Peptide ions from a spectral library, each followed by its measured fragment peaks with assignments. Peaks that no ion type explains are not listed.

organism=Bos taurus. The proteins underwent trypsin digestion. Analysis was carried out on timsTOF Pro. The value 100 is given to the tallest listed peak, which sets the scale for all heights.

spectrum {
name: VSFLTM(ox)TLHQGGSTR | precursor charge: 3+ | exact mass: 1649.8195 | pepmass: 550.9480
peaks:
	MZ=316.168 rel=18 assignment=b_3-H2O
	MZ=371.686 rel=10 assignment=y_7++
	MZ=463.225 rel=10 assignment=int LTM(ox)T
	MZ=477.244 rel=22 assignment=y_5
	MZ=543.270 rel=11 assignment=y_10-H2O++
	MZ=570.790 rel=51 assignment=y_11-CH4SO++
	MZ=602.791 rel=59 assignment=y_11++
	MZ=605.298 rel=13 assignment=y_6
	MZ=650.327 rel=10 assignment=y_12-H2O++
	MZ=659.332 rel=33 assignment=y_12++
	MZ=732.868 rel=100 assignment=y_13++
	MZ=742.354 rel=18 assignment=y_7
	MZ=767.374 rel=18 assignment=y_14-H2O++
	MZ=776.382 rel=43 assignment=y_14++
	MZ=776.881 rel=51 assignment=y_14++ M+1
	MZ=956.496 rel=17 assignment=y_9
}
Estimated probability: 99%

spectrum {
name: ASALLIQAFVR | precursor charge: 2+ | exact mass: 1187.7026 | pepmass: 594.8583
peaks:
	MZ=212.104 rel=20 assignment=b_3-H2O
	MZ=272.161 rel=12 assignment=int SAL
	MZ=274.187 rel=4 assignment=y_2
	MZ=343.198 rel=27 assignment=b_4
	MZ=411.298 rel=2 assignment=int ALLI
	MZ=421.255 rel=8 assignment=y_3
	MZ=438.269 rel=11 assignment=b_5-H2O
	MZ=456.281 rel=17 assignment=b_5
	MZ=480.306 rel=4 assignment=y_8++
	MZ=492.292 rel=36 assignment=y_4
	MZ=569.360 rel=11 assignment=b_6
	MZ=620.347 rel=57 assignment=y_5
	MZ=697.415 rel=4 assignment=b_7
	MZ=733.436 rel=90 assignment=y_6
	MZ=768.467 rel=9 assignment=b_8
	MZ=846.522 rel=100 assignment=y_7
	MZ=959.612 rel=14 assignment=y_8
	MZ=997.586 rel=5 assignment=b_10-NH3
	MZ=1014.594 rel=3 assignment=b_10
	MZ=1030.650 rel=2 assignment=y_9
}
Estimated probability: 99%

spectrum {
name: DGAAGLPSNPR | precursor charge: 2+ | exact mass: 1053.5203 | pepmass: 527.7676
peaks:
	MZ=244.096 rel=5 assignment=b_3
	MZ=297.120 rel=2 assignment=b_4-H2O
	MZ=344.159 rel=2 assignment=a_5
	MZ=372.152 rel=7 assignment=b_5
	MZ=457.239 rel=3 assignment=a_6
	MZ=467.231 rel=3 assignment=b_6-H2O
	MZ=485.236 rel=4 assignment=b_6
	MZ=518.758 rel=7 assignment=parent-H2O++
	MZ=553.272 rel=3 assignment=y_5-NH3
	MZ=570.299 rel=100 assignment=y_5
	MZ=669.324 rel=2 assignment=b_8
	MZ=683.379 rel=6 assignment=y_6
	MZ=723.387 rel=1 assignment=y_7-NH3
	MZ=740.404 rel=40 assignment=y_7
	MZ=811.443 rel=14 assignment=y_8
}
Estimated probability: 99%